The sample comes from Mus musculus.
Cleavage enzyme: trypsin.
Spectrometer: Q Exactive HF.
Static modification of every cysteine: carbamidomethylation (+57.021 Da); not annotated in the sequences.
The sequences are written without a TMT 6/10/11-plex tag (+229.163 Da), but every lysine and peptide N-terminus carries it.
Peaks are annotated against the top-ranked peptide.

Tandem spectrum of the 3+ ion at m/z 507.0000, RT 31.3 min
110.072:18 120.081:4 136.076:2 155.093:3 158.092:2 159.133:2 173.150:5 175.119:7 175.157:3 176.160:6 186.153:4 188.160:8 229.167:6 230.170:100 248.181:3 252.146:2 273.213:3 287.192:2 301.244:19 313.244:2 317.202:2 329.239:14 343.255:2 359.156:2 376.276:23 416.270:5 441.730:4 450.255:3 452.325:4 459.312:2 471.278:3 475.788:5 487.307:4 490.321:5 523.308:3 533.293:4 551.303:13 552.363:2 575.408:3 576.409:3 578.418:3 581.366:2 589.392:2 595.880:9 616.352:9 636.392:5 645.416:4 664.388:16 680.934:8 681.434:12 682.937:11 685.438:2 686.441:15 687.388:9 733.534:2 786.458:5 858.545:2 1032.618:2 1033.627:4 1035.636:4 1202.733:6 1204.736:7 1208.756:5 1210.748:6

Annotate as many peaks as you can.
376.276 -> y1 +K, 733.534 -> y2 +K, 452.325 -> y4^2 +AV, 552.363 -> y6^2 +AE, 595.880 -> y7^2 +S, 329.239 -> b1 +V, 416.270 -> b2 +S, 487.307 -> b3 +A, 616.352 -> b4 +E, 687.388 -> b5 +A, 786.458 -> b6 +V, 301.244 -> a1, 459.312 -> a3, 359.156 -> internal SAEA, 230.170 -> whole tag

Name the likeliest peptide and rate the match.
VSAEAVKK, confident